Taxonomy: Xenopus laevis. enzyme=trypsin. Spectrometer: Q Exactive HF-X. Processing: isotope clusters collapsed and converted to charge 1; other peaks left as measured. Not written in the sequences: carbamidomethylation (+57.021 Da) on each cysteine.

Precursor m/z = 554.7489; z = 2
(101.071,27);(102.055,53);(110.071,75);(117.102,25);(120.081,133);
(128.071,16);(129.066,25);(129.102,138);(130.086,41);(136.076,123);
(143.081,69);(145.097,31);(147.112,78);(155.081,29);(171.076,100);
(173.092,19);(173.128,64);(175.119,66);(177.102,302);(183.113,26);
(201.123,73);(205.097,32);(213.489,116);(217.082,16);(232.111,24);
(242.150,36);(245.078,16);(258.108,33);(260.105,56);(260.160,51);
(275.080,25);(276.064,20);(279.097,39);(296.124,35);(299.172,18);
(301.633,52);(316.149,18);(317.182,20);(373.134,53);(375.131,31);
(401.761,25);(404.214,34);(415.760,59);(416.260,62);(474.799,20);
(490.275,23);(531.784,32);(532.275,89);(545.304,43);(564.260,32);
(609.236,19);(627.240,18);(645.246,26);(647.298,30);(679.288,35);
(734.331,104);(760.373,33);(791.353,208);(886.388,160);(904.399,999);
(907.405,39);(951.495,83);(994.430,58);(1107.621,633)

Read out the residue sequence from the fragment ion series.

The precursor m/z of 554.7489 at charge 2+ translates to a neutral mass of 1107.483 Da.

For the y series, read from the C-terminus and start from water plus a proton (19.018):
y1 147.112: +128.094 = K
y2 260.160: +113.048 = P(+15.99)
y3 317.182: +57.022 = G
y4 404.214: +87.032 = S
y 532.275: +128.061 = a mass that would fit Q, or A + G
y 647.298: +115.023 = D
y 734.331: +87.033 = S
y 791.353: +57.022 = G
y 904.399: +113.046 = P(+15.99)
MH+ exceeds the last y ion by 204.09, corresponding to a mass that would fit F + G

So far the sequence reads [204.09]P[+15.9949]GSD[128.061]SGP[+15.9949]K, with masses in place of the unread parts.

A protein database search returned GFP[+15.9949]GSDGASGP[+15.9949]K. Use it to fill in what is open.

204.09 = GF (calculated 204.090)
128.061 = GA (calculated 128.059)
Peptide mass: 1107.483 Da (calculated).

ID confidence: good, 90%
Annotation:
101.071 int GA-CO
120.081 Imm-F
129.066 int GA
129.102 y1-H2O
130.086 y1-NH3
143.081 int P[+15.9949]G-CO
147.112 y1
171.076 int P[+15.9949]G
177.102 a2
205.097 b2
242.150 y2-H2O
258.108 int P[+15.9949]GS
260.160 y2
299.172 y3-H2O
317.182 y3
373.134 int P[+15.9949]GSD
404.214 y4
532.275 y6
647.298 y7
734.331 y8
791.353 y9
886.388 y10-H2O
904.399 y10